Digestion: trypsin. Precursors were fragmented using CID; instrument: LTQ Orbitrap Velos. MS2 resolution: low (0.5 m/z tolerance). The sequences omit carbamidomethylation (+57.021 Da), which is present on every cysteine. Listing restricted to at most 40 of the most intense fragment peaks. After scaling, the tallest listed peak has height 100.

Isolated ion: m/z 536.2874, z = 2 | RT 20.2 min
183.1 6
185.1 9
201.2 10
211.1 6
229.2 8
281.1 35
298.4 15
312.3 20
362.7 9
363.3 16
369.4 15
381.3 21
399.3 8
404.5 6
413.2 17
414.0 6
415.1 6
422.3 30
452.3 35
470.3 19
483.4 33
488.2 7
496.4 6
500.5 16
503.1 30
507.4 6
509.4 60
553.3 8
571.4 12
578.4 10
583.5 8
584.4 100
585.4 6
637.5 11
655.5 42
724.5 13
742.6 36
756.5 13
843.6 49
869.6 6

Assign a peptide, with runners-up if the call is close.
#1 EVTSATNALR(+10.01) (prob. 99%)

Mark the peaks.
  185.1 y1+
  201.2 a2+
  211.1 b2-H2O+
  229.2 b2+
  298.4 y2+
  312.3 b3-H2O+
  369.4 y3+
  399.3 b4-H2O+
  422.3 y8++
  470.3 b5-H2O+
  483.4 y4+
  571.4 b6-H2O+
  584.4 y5+
  585.4 y5+ isotope
  637.5 y6-H2O+
  655.5 y6+
  724.5 y7-H2O+
  742.6 y7+
  756.5 b8-H2O+
  843.6 y8+
  869.6 b9-H2O+